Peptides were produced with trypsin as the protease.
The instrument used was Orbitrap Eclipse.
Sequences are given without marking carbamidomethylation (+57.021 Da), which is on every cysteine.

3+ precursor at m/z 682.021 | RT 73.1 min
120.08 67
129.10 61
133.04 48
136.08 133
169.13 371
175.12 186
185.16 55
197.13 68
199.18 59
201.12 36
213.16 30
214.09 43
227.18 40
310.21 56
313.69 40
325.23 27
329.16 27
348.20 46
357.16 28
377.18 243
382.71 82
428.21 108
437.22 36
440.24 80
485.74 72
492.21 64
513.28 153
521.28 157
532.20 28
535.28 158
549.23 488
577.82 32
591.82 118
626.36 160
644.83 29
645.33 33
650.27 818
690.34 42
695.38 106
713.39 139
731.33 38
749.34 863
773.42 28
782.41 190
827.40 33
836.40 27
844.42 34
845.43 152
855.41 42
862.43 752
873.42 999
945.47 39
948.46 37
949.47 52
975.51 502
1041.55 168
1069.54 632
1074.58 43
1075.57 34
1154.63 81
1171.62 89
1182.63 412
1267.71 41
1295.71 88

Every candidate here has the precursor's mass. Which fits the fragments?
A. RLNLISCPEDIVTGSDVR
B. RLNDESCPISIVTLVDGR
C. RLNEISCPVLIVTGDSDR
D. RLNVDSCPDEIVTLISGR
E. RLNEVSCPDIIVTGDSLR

C

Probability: 99%
Matched peaks: 873.42 = b7, 749.34 = y7, 650.27 = y6, 862.43 = y8, 1069.54 = b9, 975.51 = y9, 549.23 = y5, 1182.63 = b10, 169.13 = int(PV-CO), 377.18 = y3, 175.12 = y1, 1041.55 = a9, 626.36 = b5, 535.28 = b9++, 513.28 = b4, 845.43 = a7, 713.39 = b6, 591.82 = b10++, 428.21 = b7-H2O++, 695.38 = b6-H2O, 1171.62 = y11, 1295.71 = b11, 1154.63 = a10, 485.74 = b8++, 197.13 = int(PV), 492.21 = y4, 199.18 = int(LI-CO), 310.21 = int(PVL), 185.16 = int(VL-CO), 133.04 = immonium C(cam), 348.20 = b6-H2O++, 1074.58 = y10, 855.41 = b7-H2O, 1267.71 = a11, 313.69 = b5++, 227.18 = int(LI), 731.33 = y7-H2O, 437.22 = b7++, 201.12 = int(IS), 844.42 = y8-H2O, 213.16 = int(VL), 532.20 = y5-NH3, 357.16 = int(CPV)